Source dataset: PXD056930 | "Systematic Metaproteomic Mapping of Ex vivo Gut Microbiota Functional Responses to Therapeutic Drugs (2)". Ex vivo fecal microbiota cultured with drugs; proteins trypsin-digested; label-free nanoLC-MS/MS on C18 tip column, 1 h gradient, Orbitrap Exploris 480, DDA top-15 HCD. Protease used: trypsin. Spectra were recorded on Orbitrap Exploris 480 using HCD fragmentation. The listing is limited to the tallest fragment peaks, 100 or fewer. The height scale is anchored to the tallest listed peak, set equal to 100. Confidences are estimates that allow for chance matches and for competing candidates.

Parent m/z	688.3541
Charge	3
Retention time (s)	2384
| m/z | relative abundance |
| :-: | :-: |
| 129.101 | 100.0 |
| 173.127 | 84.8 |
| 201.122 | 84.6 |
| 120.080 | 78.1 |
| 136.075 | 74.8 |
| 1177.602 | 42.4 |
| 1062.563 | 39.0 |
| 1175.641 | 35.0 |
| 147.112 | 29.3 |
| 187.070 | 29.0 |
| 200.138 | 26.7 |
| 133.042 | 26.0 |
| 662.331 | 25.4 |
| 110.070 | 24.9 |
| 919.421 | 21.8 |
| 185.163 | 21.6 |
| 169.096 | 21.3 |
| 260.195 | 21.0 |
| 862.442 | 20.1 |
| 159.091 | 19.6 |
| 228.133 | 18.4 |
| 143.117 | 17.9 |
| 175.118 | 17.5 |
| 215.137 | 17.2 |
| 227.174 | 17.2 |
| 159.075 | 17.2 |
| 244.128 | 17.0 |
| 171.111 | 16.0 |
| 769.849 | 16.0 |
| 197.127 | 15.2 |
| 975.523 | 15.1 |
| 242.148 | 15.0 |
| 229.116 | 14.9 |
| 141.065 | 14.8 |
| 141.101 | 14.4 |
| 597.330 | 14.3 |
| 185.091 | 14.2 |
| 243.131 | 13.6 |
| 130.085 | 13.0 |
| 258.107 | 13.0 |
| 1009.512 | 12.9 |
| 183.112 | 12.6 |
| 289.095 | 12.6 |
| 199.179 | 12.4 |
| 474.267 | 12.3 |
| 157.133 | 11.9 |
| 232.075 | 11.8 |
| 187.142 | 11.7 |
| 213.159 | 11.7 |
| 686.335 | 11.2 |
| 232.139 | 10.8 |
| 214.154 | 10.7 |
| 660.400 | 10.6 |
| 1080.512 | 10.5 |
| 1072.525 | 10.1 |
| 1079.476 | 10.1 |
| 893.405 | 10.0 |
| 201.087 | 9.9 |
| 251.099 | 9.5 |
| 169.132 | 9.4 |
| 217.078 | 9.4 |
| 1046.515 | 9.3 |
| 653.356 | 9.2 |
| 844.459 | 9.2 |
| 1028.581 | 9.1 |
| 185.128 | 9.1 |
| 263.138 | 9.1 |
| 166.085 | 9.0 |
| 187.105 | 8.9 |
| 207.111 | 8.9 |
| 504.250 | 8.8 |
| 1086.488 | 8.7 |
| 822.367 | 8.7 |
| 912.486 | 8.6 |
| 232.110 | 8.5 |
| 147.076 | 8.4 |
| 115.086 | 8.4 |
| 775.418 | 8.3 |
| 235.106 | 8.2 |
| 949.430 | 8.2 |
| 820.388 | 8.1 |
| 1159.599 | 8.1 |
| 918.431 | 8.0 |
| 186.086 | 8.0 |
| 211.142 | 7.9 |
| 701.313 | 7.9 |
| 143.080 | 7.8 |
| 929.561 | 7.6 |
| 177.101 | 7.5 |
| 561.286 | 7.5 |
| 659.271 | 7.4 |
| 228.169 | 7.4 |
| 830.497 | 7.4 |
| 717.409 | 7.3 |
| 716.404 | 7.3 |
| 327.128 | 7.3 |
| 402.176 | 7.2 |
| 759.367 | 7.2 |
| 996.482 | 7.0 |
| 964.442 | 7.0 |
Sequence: ADAC[Carbamidomethyl]QIVKPAFSLTADDIK, 99%
Mods: carbamidomethylation on C4
Molecular formula: C90H147N23O30S
Precursor mass error: -0.0 ppm
Explained intensity: 28%
Backbone bonds with an ion: 12 of 18
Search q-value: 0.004
Order not shown by the fragments: A1-D2, C4-I6, P9-A10, A15-D17
Assigned peaks: 147.112 = y1, 260.195 = y2, 561.286 = y5, 662.331 = y6, 775.418 = y7, 862.442 = y8, 1009.512 = y9, 1177.602 = y11, 653.356 = y12^2, 187.070 = b2, 258.107 = b3, 659.271 = b6, 129.101 = y1-18, 130.085 = y1-17, 1159.599 = y11-18, 159.075 = a2, 402.176 = int. C[Carbamidomethyl]QI, 120.080 = imm. F, 133.042 = imm. C(cam)